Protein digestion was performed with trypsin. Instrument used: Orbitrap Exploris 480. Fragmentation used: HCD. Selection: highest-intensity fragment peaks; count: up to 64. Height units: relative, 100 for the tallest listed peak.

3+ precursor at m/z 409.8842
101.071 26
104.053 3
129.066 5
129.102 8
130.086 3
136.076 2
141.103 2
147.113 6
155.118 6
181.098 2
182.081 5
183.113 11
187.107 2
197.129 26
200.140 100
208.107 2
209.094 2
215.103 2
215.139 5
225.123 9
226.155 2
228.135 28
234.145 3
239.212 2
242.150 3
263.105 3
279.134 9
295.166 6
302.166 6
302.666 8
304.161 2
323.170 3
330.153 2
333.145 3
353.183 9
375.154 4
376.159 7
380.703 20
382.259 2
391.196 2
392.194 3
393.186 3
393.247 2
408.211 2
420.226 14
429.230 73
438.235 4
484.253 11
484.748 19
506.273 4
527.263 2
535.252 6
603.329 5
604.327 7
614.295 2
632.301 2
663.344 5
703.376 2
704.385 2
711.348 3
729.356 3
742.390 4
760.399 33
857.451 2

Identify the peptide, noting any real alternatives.
EIQPPKDWSK (prob. 0.99)

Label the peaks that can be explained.
147.113 y1, 234.145 y2, 420.226 y3, 535.252 y4, 663.344 y5, 760.399 y6, 380.703 y6²⁺, 857.451 y7, 429.230 y7²⁺, 129.102 y1-H2O, 130.086 y1-NH3, 323.170 y5-H2O²⁺, 742.390 y6-H2O, 484.253 y8-H2O²⁺, 484.748 y8-NH3²⁺, 225.123 b2-H2O, 353.183 b3-H2O, 215.139 a2, 438.235 internal PPKD, 527.263 internal PKDW, 614.295 internal PKDWS, 711.348 internal PPKDWS, 101.071 imm. Q

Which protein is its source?
Methylene-tetrahydrofolate reductase C terminal (SAMN02745218_02316, A0A1M5BU00, Desulfofundulus australicus), residues 197 to 206 (not unique: other genes encoding it, 1).

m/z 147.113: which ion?
At m/z 147.113: y1, corresponding to the last residue (K), charge 1+.